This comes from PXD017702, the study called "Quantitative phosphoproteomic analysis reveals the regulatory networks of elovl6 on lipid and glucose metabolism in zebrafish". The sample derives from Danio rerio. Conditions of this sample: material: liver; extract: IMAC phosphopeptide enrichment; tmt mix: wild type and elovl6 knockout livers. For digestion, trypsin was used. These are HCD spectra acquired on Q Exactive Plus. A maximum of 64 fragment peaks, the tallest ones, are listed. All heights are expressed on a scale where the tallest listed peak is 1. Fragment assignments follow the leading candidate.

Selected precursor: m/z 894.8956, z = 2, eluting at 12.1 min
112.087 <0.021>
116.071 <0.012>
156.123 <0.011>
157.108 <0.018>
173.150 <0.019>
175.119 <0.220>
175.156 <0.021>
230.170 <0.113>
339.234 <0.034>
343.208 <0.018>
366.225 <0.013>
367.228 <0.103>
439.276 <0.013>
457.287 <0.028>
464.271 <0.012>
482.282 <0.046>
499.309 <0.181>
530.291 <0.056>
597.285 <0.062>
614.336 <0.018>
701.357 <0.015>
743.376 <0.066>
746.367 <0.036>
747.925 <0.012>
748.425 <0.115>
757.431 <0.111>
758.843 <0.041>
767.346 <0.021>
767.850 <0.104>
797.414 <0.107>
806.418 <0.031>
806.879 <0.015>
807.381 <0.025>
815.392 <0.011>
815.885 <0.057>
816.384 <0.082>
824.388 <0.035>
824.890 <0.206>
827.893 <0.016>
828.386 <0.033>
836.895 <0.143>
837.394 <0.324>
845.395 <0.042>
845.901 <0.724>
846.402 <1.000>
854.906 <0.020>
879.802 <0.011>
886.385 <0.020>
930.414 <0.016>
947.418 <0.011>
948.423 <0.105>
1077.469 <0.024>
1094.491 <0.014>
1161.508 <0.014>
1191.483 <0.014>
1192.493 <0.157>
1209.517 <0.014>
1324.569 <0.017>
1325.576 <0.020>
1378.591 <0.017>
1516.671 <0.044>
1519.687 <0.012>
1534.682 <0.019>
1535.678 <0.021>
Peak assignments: y1 +R 175.12; y4 +S(+79.97)VR 597.29; b1 +(+229.16)-H 367.23; b2 +Y 530.29; b4 +SE 746.37; b6 +SD 948.42; b7 +E 1077.47; b8 +D 1192.49; y1-H2O 157.11; y4-H3PO4 499.31; y5-H3PO4 614.34; y6-H3PO4 743.38; y10-H3PO4 1161.51; y11-H3PO4 1324.57; b5-H2O 815.39; b6-H2O 930.41; b11-H3PO4 1516.67; b11-H3PO4++ 758.84; a1 339.23; precursor-H3PO4++ 845.90; Imm-R-NH3 112.09; intact tag 230.17; precursor-H3PO4++ isotope 846.40; y11-H3PO4 isotope 1325.58
Possible identities:
1) (+229.16)-HYSESDEDS(+79.97)VRR [very high]
PTMs: a TMT 6/10/11-plex tag on the N-terminus and phosphorylation on S9; Theoretical neutral mass: 1787.7679 Da; Share of listed intensity explained: 63%; Protein match: Eukaryotic elongation factor 2 kinase (eef2k, E7F318); Taxon: Danio rerio; Neutral mass: 1787.777 Da